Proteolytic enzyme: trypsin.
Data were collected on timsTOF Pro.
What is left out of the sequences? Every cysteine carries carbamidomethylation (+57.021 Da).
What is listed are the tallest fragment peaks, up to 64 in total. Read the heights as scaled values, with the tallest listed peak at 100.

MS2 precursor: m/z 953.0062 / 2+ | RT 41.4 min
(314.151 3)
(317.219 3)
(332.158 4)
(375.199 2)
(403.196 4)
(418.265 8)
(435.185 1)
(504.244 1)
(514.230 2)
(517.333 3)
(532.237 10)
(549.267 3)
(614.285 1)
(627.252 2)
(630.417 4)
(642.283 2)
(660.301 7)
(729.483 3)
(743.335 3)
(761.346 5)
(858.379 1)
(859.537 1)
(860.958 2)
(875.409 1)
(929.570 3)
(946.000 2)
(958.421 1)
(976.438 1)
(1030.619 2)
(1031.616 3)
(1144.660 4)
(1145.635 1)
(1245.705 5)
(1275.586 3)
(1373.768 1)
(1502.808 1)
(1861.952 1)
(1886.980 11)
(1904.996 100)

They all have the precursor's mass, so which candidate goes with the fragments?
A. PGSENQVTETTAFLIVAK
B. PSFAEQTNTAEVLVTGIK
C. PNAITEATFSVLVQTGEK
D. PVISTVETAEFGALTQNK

Choice B, PSFAEQTNTAEVLVTGIK. Counting the matched b and y ions gives 1 for A, 19 for B, 0 for C and 0 for D.

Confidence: very strong
Interpreted peaks: y3 (317.219) | y4 (418.265) | y5 (517.333) | y6 (630.417) | y7 (729.483) | y9 (929.570) | y10 (1030.619) | y11 (1144.660) | y12 (1245.705) | y13 (1373.768) | y14 (1502.808) | y16^2+ (860.958) | b3 (332.158) | b4 (403.196) | b5 (532.237) | b6 (660.301) | b7 (761.346) | b9 (976.438) | b12 (1275.586) | b3-H2O (314.151) | b5-H2O (514.230) | b6-H2O (642.283) | b7-H2O (743.335) | b9-H2O (958.421) | a5 (504.244) | precursor (1904.996) | internal SFAE (435.185)